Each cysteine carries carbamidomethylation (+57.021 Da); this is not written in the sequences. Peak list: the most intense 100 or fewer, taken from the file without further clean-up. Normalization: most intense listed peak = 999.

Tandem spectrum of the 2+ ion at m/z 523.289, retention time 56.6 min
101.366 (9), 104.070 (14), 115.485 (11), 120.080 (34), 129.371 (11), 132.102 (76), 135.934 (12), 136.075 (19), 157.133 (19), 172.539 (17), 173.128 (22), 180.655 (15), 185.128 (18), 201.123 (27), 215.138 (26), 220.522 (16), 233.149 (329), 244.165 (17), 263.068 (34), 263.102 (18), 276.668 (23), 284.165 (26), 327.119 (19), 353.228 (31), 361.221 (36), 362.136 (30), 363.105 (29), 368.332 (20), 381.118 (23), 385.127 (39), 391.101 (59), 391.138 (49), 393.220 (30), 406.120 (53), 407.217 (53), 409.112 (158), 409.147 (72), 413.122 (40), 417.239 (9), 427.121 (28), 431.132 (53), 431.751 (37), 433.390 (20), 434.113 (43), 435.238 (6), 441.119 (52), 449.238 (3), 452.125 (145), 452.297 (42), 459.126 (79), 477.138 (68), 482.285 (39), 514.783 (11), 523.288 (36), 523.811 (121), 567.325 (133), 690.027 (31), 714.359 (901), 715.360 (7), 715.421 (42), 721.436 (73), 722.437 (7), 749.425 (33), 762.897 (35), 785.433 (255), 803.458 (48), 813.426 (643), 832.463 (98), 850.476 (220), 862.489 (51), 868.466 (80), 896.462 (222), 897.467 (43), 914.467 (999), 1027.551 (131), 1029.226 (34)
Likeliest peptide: RPVVDM(ox)VTL - secure, 99%
PTMs: oxidation on M6; Formula: C45H80N12O14S; Calculated monoisotopic mass: 1044.5638 Da; Cleavages seen: 6 of 8; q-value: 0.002; Protein's organism: Homo sapiens
Annotation: 132.102: y1+, 173.128: internal-VT-CO, 201.123: internal-VT, 215.138: y2-H2O+, 233.149: y2+, 263.068: internal-DM(ox), 284.165: b5++, 353.228: b3+, 362.136: internal-VDM(ox), 407.217: b7++, 452.297: b4+, 523.288: p++, 567.325: b5+, 714.359: b6+, 715.360: b6+ isotope, 749.425: b7-CH4SO+, 785.433: a7+, 813.426: b7+, 850.476: b8-CH4SO+, 896.462: b8-H2O+, 897.467: b8-H2O+ isotope, 914.467: b8+

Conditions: Source species: Homo sapiens. Sample details: strain: Jurkat; material: cells; health: T-cell acute lymphoblastic leukemia; treatment: lysis with sodium deoxycholate; dose: 0.25% (w/v); extract: HLA class I immunoprecipitation (W6/32); fraction: pooled even fractions. The peptides were analyzed without enzymatic digestion. What were the spectra measured on? Orbitrap Fusion Lumos.